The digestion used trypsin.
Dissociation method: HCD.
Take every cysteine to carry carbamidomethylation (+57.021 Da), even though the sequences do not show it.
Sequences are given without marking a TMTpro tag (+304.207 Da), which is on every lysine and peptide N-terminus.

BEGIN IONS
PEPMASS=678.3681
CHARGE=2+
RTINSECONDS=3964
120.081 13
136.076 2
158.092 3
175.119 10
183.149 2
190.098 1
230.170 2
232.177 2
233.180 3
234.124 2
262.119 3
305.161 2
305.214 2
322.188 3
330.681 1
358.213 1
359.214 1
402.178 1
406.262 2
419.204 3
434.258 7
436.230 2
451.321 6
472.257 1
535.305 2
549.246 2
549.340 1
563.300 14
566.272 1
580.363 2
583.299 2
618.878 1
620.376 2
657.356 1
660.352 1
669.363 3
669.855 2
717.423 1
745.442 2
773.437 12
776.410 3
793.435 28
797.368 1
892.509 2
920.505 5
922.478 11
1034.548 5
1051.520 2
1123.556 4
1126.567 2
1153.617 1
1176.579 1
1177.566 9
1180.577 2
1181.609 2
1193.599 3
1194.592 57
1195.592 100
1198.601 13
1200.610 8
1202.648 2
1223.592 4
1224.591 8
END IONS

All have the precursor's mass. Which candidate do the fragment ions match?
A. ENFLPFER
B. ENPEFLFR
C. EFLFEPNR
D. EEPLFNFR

EEPLFNFR (D).

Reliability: almost certain
Peak identities:
175.119 y1
322.188 y2
436.230 y3
583.299 y4
793.435 y6
922.478 y7
434.258 b1
563.300 b2
660.352 b3
773.437 b4
920.505 b5
1034.548 b6
1181.609 b7
158.092 y1-NH3
305.161 y2-NH3
419.204 y3-NH3
566.272 y4-NH3
776.410 y6-NH3
406.262 a1
535.305 a2
745.442 a4
892.509 a5
1153.617 a7
669.363 prec-H2O++
669.855 prec-NH3++
358.213 internal PLF
472.257 internal PLFN
120.081 imm(F)
305.214 intact tag